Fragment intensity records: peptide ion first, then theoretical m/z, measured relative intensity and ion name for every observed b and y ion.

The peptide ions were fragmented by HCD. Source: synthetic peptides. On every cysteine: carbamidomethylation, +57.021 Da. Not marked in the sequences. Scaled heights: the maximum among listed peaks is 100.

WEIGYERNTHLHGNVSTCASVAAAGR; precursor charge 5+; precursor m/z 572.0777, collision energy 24
x=175.119 y=3 y1
x=187.611 y=2 y4²⁺
x=223.130 y=5 y5²⁺
x=232.140 y=5 y2
x=272.664 y=6 y6²⁺
x=303.178 y=21 y3
x=316.129 y=9 b2
x=316.180 y=2 y7²⁺
x=374.215 y=41 y4
x=445.252 y=100 y5
x=486.235 y=2 b4
x=544.320 y=21 y6
x=575.270 y=7 b9²⁺
x=602.961 y=6 b15³⁺
x=603.632 y=3 y18³⁺
x=631.352 y=20 y7
x=631.971 y=5 b16³⁺
x=632.309 y=8 y13²⁺
x=665.654 y=7 b17³⁺
x=700.341 y=3 b11²⁺
x=702.389 y=5 y8
x=718.997 y=8 b18³⁺
x=742.676 y=4 b19³⁺
x=771.687 y=10 b20³⁺
x=854.403 y=3 b14²⁺
x=903.937 y=7 b15²⁺
x=947.453 y=4 b16²⁺
x=997.977 y=6 b17²⁺

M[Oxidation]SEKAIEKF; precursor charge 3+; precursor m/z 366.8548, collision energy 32
x=166.086 y=87 y1
x=235.075 y=12 b2
x=268.658 y=5 y4²⁺
x=294.181 y=100 y2
x=364.117 y=9 b3
x=368.224 y=17 y6²⁺
x=423.224 y=80 y3
x=432.745 y=4 y7²⁺
x=476.261 y=7 y8²⁺
x=536.308 y=28 y4
x=563.249 y=8 b5
x=607.345 y=40 y5
x=735.440 y=14 y6

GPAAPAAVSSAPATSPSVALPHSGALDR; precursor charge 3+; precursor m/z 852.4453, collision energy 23
x=155.081 y=1 b2
x=175.119 y=1 y1
x=226.119 y=5 b3
x=266.148 y=1 y5²⁺
x=290.146 y=1 y2
x=297.156 y=15 b4
x=378.193 y=1 y7²⁺
x=394.208 y=1 b5
x=403.230 y=1 y3
x=426.720 y=5 y8²⁺
x=465.246 y=3 b6
x=483.262 y=1 y9²⁺
x=518.780 y=1 y10²⁺
x=531.289 y=1 y5
x=536.283 y=5 b7
x=568.315 y=1 y11²⁺
x=618.321 y=1 y6
x=635.351 y=8 b8
x=660.357 y=4 y13²⁺
x=703.873 y=2 y14²⁺
x=722.383 y=2 b9
x=754.397 y=14 y15²⁺
x=755.379 y=1 y7
x=789.915 y=1 y16²⁺
x=809.415 y=2 b10
x=838.442 y=21 y17²⁺
x=852.432 y=100 y8
x=873.960 y=5 y18²⁺
x=880.452 y=5 b11
x=917.476 y=4 y19²⁺
x=960.992 y=10 y20²⁺
x=965.516 y=2 y9
x=969.508 y=1 b22²⁺
x=1010.527 y=5 y21²⁺
x=1013.024 y=1 b23²⁺
x=1036.553 y=2 y10
x=1046.045 y=2 y22²⁺
x=1048.542 y=1 b13
x=1081.564 y=1 y23²⁺
x=1130.090 y=17 y24²⁺
x=1149.590 y=1 b14
x=1165.609 y=1 y25²⁺
x=1201.127 y=1 y26²⁺
x=1222.654 y=1 y12
x=1236.622 y=1 b15
x=1319.707 y=3 y13
x=1406.739 y=1 y14
x=1507.786 y=1 y15
x=1675.876 y=1 y17

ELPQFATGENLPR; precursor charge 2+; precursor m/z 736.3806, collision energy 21
x=175.119 y=1 y1
x=243.134 y=2 b2
x=272.172 y=6 y2
x=340.187 y=1 b3
x=385.256 y=1 y3
x=468.245 y=1 b4
x=499.299 y=1 y4
x=615.314 y=100 b5
x=615.317 y=100 y11²⁺
x=628.341 y=1 y5
x=671.859 y=1 y12²⁺
x=685.363 y=6 y6
x=686.351 y=3 b6
x=786.410 y=8 y7
x=787.398 y=3 b7
x=857.448 y=8 y8
x=973.463 y=1 b9
x=1004.516 y=6 y9
x=1087.505 y=1 b10
x=1132.575 y=1 y10
x=1200.589 y=2 b11
x=1229.627 y=4 y11

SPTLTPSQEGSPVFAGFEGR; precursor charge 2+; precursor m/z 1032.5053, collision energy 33
x=175.119 y=10 y1
x=185.092 y=14 b2
x=232.140 y=17 y2
x=286.140 y=25 b3
x=361.183 y=5 y3
x=399.224 y=15 b4
x=500.271 y=19 b5
x=565.273 y=19 y5
x=636.310 y=15 y6
x=782.873 y=8 y15²⁺
x=783.378 y=31 y7
x=979.500 y=33 y9
x=1066.532 y=7 y10
x=1123.553 y=31 y11
x=1252.596 y=19 y12
x=1380.654 y=5 y13
x=1467.686 y=11 y14
x=1564.739 y=100 y15
x=1665.787 y=13 y16

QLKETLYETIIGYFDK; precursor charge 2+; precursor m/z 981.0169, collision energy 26
x=147.113 y=18 y1
x=242.150 y=13 b2
x=262.140 y=22 y2
x=370.245 y=7 b3
x=409.208 y=40 y3
x=499.287 y=23 b4
x=572.271 y=12 y4
x=600.335 y=10 b5
x=629.293 y=100 y5
x=713.419 y=24 b6
x=742.377 y=39 y6
x=855.461 y=11 y7
x=860.446 y=80 y14²⁺
x=916.988 y=12 y15²⁺
x=956.509 y=45 y8
x=1005.525 y=12 b8
x=1085.551 y=54 y9
x=1248.615 y=90 y10
x=1361.699 y=35 y11
x=1462.746 y=39 y12
x=1591.789 y=32 y13

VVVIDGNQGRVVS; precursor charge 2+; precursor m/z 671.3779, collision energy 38
x=106.050 y=1 y1
x=199.144 y=100 b2
x=205.118 y=2 y2
x=298.213 y=22 b3
x=411.297 y=1 b4
x=460.288 y=2 y4
x=517.309 y=9 y5
x=645.368 y=4 y6
x=759.411 y=5 y7
x=816.432 y=47 y8
x=931.459 y=45 y9
x=1038.569 y=4 b10
x=1044.543 y=29 y10
x=1137.637 y=1 b11
x=1143.612 y=21 y11
x=1242.680 y=2 y12

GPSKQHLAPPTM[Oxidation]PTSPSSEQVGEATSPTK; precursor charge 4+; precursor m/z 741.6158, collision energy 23
x=345.213 y=7 y3
x=410.227 y=5 b8²⁺
x=432.245 y=11 y4
x=445.235 y=6 y9²⁺
x=509.264 y=6 y10²⁺
x=533.293 y=10 y5
x=604.330 y=15 y6
x=631.322 y=15 b12²⁺
x=649.647 y=9 b19³⁺
x=692.334 y=24 b20³⁺
x=709.344 y=14 y14²⁺
x=725.356 y=23 b21³⁺
x=730.372 y=10 b14²⁺
x=733.373 y=31 y7
x=744.364 y=9 b22³⁺
x=773.888 y=23 b15²⁺
x=790.394 y=100 y8
x=819.447 y=9 b8
x=865.930 y=14 b17²⁺
x=889.463 y=22 y9
x=909.446 y=15 b18²⁺
x=973.967 y=18 b19²⁺
x=1017.521 y=9 y10
x=1037.997 y=37 b20²⁺

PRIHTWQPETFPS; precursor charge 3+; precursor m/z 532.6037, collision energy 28
x=203.103 y=100 y2
x=254.161 y=1 b2
x=350.171 y=2 y3
x=367.245 y=1 b3
x=396.219 y=1 b6²⁺
x=460.248 y=19 b7²⁺
x=504.304 y=5 b4
x=508.775 y=2 b8²⁺
x=573.296 y=15 b9²⁺
x=605.352 y=2 b5
x=623.820 y=23 b10²⁺
x=697.354 y=14 b11²⁺
x=791.431 y=8 b6
x=919.490 y=38 b7
x=1145.585 y=1 b9
x=1246.633 y=1 b10

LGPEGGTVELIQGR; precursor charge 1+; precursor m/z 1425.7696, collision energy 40
x=171.113 y=3 b2
x=175.119 y=79 y1
x=232.140 y=38 y2
x=268.166 y=8 b3
x=360.199 y=40 y3
x=397.208 y=19 b4
x=454.230 y=3 b5
x=473.283 y=36 y4
x=511.251 y=9 b6
x=586.367 y=100 y5
x=612.299 y=18 b7
x=711.367 y=12 b8
x=715.410 y=20 y6
x=814.478 y=18 y7
x=840.410 y=31 b9
x=915.526 y=6 y8
x=953.494 y=15 b10
x=972.547 y=12 y9
x=1029.569 y=61 y10
x=1066.578 y=5 b11
x=1158.611 y=3 y11
x=1194.636 y=3 b12
x=1255.664 y=8 y12
x=1312.686 y=6 y13

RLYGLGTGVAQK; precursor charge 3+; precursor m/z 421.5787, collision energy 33
x=147.113 y=30 y1
x=223.142 y=1 y4²⁺
x=245.642 y=1 b4²⁺
x=270.192 y=9 b2
x=275.171 y=7 y2
x=302.177 y=2 y6²⁺
x=302.184 y=2 b5²⁺
x=330.687 y=1 y7²⁺
x=330.695 y=1 b6²⁺
x=346.208 y=26 y3
x=381.219 y=1 b7²⁺
x=387.229 y=5 y8²⁺
x=433.256 y=11 b3
x=445.277 y=8 y4
x=459.264 y=1 b9²⁺
x=490.277 y=100 b4
x=502.298 y=29 y5
x=603.361 y=24 b5
x=660.367 y=30 y7
x=660.383 y=30 b6
x=773.452 y=1 y8
x=818.452 y=4 b8
x=988.557 y=1 b10